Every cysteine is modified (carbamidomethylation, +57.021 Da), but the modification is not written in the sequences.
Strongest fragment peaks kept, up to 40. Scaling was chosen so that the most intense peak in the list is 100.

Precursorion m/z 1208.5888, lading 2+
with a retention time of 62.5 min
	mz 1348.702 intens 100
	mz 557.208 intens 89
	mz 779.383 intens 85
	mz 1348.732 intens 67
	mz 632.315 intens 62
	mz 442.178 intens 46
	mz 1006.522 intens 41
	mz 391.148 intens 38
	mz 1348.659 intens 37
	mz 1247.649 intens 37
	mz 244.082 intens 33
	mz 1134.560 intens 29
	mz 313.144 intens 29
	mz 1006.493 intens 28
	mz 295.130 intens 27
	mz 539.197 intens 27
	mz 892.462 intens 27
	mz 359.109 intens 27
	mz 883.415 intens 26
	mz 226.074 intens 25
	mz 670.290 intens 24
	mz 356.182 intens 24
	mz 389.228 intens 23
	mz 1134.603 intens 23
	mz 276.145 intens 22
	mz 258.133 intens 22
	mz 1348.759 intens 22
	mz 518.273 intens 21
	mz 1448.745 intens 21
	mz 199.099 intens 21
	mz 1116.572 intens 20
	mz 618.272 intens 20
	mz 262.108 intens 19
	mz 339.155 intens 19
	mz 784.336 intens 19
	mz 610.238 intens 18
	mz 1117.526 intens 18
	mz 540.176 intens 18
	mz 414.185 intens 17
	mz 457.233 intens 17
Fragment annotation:
389.228  y3 +IEK
518.273  y4 +E
632.315  y5 +N
779.383  y6 +F
892.462  y7 +I
1006.522  y8 +N
1134.560  y9 +Q
1247.649  y10 +L
1348.702  y11 +T
1116.572  y9-H2O
1117.526  y9-NH3
610.238  b6-NH3
313.144  internal PTN
457.233  internal TLQN
557.208  internal PTNED
670.290  internal PTNEDL
Suggested sequence: NAPTNEDLNVTLQNIFNEIEK (0.90)
Molecular formula: C104H166N28O38; Theoretical neutral mass: 2415.1918 Da; Precursor mass error: -11.9 ppm; Matched intensity: 50%; Cleavages seen: 9 of 20; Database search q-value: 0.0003; Source protein: site-specific DNA-methyltransferase (adenine-specific) (BIZ48_03595, A0A1Q9J9G4); Species: Helicobacter pylori; Residues whose order the peaks leave open: N1-V10, I19-K21

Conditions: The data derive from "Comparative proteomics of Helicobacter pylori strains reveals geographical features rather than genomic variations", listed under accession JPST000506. Experimental condition: organism: Helicobacter pylori. Enzyme used for proteolysis: trypsin.